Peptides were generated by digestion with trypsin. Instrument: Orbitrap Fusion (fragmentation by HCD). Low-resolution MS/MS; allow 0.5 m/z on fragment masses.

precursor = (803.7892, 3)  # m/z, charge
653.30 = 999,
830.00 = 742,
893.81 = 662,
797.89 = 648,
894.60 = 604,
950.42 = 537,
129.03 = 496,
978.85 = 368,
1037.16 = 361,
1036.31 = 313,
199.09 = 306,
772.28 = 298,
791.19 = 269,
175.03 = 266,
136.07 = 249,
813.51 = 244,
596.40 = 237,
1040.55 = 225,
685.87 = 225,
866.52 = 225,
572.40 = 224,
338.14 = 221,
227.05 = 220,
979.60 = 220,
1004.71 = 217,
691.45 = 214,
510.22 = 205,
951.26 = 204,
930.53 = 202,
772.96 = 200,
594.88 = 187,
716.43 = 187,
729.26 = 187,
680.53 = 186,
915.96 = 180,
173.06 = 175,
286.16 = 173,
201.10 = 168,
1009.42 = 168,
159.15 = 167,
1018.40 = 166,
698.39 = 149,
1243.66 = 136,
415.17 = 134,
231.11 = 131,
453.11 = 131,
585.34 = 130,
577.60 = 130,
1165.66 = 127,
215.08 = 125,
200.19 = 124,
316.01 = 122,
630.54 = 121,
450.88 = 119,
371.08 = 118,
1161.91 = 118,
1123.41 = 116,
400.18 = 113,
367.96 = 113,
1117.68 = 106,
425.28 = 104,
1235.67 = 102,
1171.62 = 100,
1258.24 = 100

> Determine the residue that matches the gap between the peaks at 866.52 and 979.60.
The peaks are 113.08 apart, matching leucine or isoleucine (L/I) with residue mass 113.08.

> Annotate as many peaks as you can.
* 175.03 = y1
* 585.34 = y5
* 698.39 = y6
* 813.51 = y7
* 680.53 = y11++
* 830.00 = y14++
* 893.81 = y15++
* 950.42 = y16++
* 978.85 = y17++
* 653.30 = y17+++
* 1036.31 = y18++
* 729.26 = y19+++
* 338.14 = b3
* 453.11 = b4
* 510.22 = b5
* 866.52 = b8
* 979.60 = b9
* 1018.40 = b18++
* 1243.66 = y10-NH3
* 797.89 = p-H2O+++
* 136.07 = Y immonium

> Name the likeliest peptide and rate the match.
{"(-17.03)-QLIDGIKDLAVQYRDIPLLSR": 0.99}

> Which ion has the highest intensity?
The peak at m/z 653.30 comes from y17+++, that is, the last 17 residues (GIKDLAVQYRDIPLLSR), charge 3+.

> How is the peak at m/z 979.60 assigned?
m/z 979.60: b9, the first 9 residues (QLIDGIKDL), charge 1+.

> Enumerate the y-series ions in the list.
y1, y5, y6, y7, y11, y14, y15, y16, y17, y18 and y19.